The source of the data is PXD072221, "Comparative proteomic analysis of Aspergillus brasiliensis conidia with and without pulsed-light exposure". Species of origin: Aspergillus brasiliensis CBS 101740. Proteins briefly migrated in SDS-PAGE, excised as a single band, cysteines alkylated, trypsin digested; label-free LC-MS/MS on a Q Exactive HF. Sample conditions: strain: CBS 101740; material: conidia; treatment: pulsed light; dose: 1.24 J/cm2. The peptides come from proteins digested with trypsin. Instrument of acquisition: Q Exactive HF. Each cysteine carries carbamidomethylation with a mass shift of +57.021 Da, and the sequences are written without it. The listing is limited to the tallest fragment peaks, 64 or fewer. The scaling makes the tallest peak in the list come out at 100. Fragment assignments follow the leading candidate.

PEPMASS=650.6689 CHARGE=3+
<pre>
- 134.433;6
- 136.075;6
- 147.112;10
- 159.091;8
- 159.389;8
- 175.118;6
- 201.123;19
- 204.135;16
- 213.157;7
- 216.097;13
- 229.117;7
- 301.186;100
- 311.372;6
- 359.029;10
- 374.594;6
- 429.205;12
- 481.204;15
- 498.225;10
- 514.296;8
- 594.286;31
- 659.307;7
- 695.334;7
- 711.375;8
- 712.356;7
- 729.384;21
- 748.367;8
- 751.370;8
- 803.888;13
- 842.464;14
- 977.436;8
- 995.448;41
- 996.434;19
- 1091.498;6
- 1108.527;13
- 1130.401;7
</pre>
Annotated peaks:
* 147.112 = y1 +K
* 204.135 = y2 +G
* 301.186 = y3 +P
* 514.296 = y5 +NV
* 729.384 = y7 +NT
* 842.464 = y8 +L
* 481.204 = b4
* 594.286 = b5 +I
* 695.334 = b6 +T
* 995.448 = b9 +AND
* 498.225 = b9^2
* 1108.527 = b10 +L
* 711.375 = y7-18
* 712.356 = y7-17
* 748.367 = b7-18
* 977.436 = b9-18
* 1091.498 = b10-17
* 201.123 = DL-28 internal
* 216.097 = NT internal
* 229.117 = DL internal
* 429.205 = NTNV internal
Likeliest peptide: EDVHITANDLLNTNVPGK
Confidence: 99%
Mods: none; Formula: C83H136N24O30; Intensity explained: 76%; Cleavages seen: 10 of 17; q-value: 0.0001; Neutral mass: 1948.985 Da; Residues whose order the peaks leave open: E1-H4, A7-D9, N12-T13, N14-V15